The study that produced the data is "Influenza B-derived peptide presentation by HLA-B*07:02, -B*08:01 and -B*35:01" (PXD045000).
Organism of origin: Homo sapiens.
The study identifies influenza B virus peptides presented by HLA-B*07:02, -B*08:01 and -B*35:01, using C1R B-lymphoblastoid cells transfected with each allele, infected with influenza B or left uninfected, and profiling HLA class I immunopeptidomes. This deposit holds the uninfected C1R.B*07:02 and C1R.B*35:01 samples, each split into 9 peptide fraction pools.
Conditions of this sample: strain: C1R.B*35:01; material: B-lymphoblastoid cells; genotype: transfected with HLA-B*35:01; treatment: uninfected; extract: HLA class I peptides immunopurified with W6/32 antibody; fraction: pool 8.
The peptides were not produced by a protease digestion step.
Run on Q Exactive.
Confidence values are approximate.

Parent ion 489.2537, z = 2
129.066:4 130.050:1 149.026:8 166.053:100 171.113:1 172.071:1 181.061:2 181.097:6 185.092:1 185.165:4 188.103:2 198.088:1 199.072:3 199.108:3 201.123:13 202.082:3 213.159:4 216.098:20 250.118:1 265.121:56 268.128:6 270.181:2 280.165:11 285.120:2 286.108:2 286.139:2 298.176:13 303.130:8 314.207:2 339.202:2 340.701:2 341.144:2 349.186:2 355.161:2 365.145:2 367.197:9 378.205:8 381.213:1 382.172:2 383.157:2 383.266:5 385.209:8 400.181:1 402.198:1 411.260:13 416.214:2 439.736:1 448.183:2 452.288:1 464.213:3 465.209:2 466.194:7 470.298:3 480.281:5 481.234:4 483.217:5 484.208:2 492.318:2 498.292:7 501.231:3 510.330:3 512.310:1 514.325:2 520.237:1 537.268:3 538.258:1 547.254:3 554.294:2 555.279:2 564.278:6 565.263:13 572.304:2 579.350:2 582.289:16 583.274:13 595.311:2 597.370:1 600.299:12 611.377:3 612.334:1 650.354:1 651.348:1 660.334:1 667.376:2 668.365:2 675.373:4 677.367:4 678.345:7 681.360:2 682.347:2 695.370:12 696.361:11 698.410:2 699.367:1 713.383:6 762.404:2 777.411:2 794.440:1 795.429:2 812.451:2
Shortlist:
1. TNSPTVIVM[Oxidation] (prob. 99%)
Elemental formula: C41H72N10O15S; Mass error: +3.0 ppm; Bonds covered: 7 of 8; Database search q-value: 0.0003; Protein: 6-phosphofructo-2-kinase/fructose-2,6-bisphosphatase 3 (PFKFB3, Q16875); Position in protein: 32-40; Measured neutral mass: 976.493 Da
Fragment annotation: y(1) (166.05); int. PT-CO (171.11); int. PT-H2O (181.10); int. SP (185.09); int. VI-CO (185.17); a(2) (188.10); b(2)-H2O (198.09); b(2)-NH3 (199.07); int. PT (199.11); y(2)-CH4SO (201.12); int. NS (202.08); int. VI (213.16); b(2) (216.10); y(2) (265.12); int. SPT-H2O (268.13); int. PTV-H2O (280.17); b(3)-H2O (285.12); int. SPT (286.14); int. PTV (298.18); b(3) (303.13); y(3)-CH4SO (314.21); y(3) (378.21); b(4)-H2O (382.17); b(4)-NH3 (383.16); int. SPTV (385.21); b(4) (400.18); int. PTVI (411.26); b(5)-H2O (483.22); b(5)-NH3 (484.21); b(5) (501.23); int. PTVIV (510.33); y(5)-CH4SO (514.33); a(6) (572.30); b(6)-H2O (582.29); b(6)-NH3 (583.27); b(6) (600.30); y(6)-CH4SO (611.38); y(6) (675.37); b(7)-H2O (695.37); b(7)-NH3 (696.36); y(7)-CH4SO (698.41); b(7) (713.38); y(7) (762.40); b(8)-H2O (794.44); b(8)-NH3 (795.43); b(8) (812.45)